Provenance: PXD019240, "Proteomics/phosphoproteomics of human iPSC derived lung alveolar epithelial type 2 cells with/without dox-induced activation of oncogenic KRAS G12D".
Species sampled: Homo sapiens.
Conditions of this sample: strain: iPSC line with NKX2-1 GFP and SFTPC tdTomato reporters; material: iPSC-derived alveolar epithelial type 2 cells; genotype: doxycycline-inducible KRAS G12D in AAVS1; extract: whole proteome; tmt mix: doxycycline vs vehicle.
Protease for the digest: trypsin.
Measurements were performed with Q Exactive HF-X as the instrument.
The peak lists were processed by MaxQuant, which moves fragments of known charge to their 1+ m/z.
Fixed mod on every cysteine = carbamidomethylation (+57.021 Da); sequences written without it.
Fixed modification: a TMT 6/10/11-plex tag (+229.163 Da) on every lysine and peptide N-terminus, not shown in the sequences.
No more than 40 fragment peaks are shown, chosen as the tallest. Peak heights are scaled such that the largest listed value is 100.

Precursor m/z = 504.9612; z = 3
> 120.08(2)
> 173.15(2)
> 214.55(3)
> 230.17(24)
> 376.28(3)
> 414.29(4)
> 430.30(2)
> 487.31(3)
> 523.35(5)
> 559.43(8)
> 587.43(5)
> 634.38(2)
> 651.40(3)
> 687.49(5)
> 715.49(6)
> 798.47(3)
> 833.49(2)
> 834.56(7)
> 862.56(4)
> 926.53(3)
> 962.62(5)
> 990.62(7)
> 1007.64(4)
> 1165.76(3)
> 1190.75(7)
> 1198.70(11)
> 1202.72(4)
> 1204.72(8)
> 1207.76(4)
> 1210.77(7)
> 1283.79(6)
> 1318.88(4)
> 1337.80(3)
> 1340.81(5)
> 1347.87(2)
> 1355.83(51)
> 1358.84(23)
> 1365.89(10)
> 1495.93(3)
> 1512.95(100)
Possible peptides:
* IAPPETPDSK (0.60)
* none of these (0.40)
Peak labels:
> 120.08(2) (unknown)
> 173.15(2) (unknown)
> 214.55(3) (unknown)
> 230.17(24) (cleaved tag)
> 376.28(3) (y1)
> 414.29(4) (b2)
> 430.30(2) (unknown)
> 487.31(3) (unknown)
> 523.35(5) (unknown)
> 559.43(8) (unknown)
> 587.43(5) (unknown)
> 634.38(2) (unknown)
> 651.40(3) (unknown)
> 687.49(5) (unknown)
> 715.49(6) (unknown)
> 798.47(3) (unknown)
> 833.49(2) (unknown)
> 834.56(7) (unknown)
> 862.56(4) (unknown)
> 926.53(3) (unknown)
> 962.62(5) (unknown)
> 990.62(7) (unknown)
> 1007.64(4) (unknown)
> 1165.76(3) (unknown)
> 1190.75(7) (unknown)
> 1198.70(11) (unknown)
> 1202.72(4) (unknown)
> 1204.72(8) (unknown)
> 1207.76(4) (unknown)
> 1210.77(7) (unknown)
> 1283.79(6) (unknown)
> 1318.88(4) (unknown)
> 1337.80(3) (unknown)
> 1340.81(5) (unknown)
> 1347.87(2) (unknown)
> 1355.83(51) (unknown)
> 1358.84(23) (unknown)
> 1365.89(10) (unknown)
> 1495.93(3) (unknown)
> 1512.95(100) (unknown)